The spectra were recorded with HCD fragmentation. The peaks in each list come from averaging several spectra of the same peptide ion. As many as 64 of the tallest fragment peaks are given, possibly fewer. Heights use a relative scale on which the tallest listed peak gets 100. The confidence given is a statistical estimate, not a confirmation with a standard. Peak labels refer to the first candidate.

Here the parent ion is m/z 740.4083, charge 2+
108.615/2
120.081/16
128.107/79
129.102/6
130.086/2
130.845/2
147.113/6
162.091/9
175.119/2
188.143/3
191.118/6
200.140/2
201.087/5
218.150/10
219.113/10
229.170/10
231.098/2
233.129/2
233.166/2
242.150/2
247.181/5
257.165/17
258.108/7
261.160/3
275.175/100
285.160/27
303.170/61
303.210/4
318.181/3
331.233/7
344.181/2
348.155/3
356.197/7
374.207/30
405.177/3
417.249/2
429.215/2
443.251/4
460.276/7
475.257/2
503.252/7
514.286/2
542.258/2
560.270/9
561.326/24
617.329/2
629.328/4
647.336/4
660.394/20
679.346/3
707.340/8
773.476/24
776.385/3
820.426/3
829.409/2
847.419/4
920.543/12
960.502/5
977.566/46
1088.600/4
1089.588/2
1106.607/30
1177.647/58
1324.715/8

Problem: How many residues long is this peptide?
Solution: Number of residues: 13.

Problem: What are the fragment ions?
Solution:
147.113 y1 +K
218.150 y2 +A
331.233 y3 +I
460.276 y4 +E
561.326 y5 +T
660.394 y6 +V
773.476 y7 +L
920.543 y8 +F
977.566 y9 +G
1106.607 y10 +E
1177.647 y11 +A
1324.715 y12 +F
303.170 b2 +[Acetyl]-LF
374.207 b3 +A
503.252 b4 +E
560.270 b5 +G
707.340 b6 +F
820.426 b7 +L
129.102 y1-H2O
130.086 y1-NH3
200.140 y2-H2O
443.251 y4-NH3
1088.600 y10-H2O
1089.588 y10-NH3
285.160 b2-H2O
356.197 b3-H2O
542.258 b5-H2O
128.107 a1
275.175 a2
475.257 a4
679.346 a6
191.118 int(FA-CO)
201.087 int(AE)
219.113 int(FA)
231.098 int(TE)
233.166 int(FL-CO)
258.108 int(AEG)
261.160 int(FL)
318.181 int(GFL)
344.181 int(TEI)
348.155 int(FAE)
405.177 int(FAEG)
417.249 int(GFLV)
120.081 imm. F

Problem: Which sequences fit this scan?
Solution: {"[Acetyl]-LFAEGFLVTEIAK": "99%"}

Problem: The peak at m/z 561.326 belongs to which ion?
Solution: The ion at m/z 561.326 is y5, corresponding to the last 5 residues (TEIAK), charge 1+.

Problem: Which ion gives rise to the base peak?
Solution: m/z 275.175 is due to a2, that is, the first 2 residues (LF), charge 1+, minus CO.

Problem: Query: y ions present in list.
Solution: y1, y2, y3, y4, y5, y6, y7, y8, y9, y10, y11 and y12.